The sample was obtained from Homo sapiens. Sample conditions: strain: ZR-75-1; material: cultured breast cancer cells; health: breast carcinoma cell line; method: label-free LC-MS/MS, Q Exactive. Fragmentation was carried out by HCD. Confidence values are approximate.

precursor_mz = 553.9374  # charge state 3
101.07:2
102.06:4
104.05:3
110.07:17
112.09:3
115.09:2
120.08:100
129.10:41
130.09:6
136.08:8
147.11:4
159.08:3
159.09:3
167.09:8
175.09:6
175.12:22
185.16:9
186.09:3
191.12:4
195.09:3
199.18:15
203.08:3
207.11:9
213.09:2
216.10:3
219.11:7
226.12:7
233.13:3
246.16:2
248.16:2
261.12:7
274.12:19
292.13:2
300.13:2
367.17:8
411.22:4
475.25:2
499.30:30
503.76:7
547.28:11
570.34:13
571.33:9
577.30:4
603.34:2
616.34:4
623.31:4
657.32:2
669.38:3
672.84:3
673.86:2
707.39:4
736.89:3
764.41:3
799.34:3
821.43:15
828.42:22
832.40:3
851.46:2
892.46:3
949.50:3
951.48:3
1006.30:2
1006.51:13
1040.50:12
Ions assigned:
175.12,y1 +R
246.16,y2 +A
499.30,y5 +PGV
570.34,y6 +A
707.39,y7 +H
764.41,y8 +G
821.43,y9 +G
411.22,y9 2+
892.46,y10 +A
949.50,y11 +G
475.25,y11 2+
1006.51,y12 +G
503.76,y12 2+
577.30,y13 2+ +F
292.13,b3 +GSF
274.12,b3-H2O
167.09,GH-CO internal
186.09,GGA internal
191.12,FA-CO internal
195.09,GH internal
216.10,AGS internal
219.11,FA internal
226.12,APG internal
110.07,immonium H
112.09,immonium R-NH3
120.08,immonium F
Candidate: GSFAGSFGGAGGHAPGVAR 99%
Modifications: none; Precursor error: -0.6 ppm; Protein match: Heterogeneous nuclear ribonucleoprotein M (HNRNPM, P52272); Residues: 632-650; Protein's organism: Homo sapiens; Neutral mass: 1658.790 Da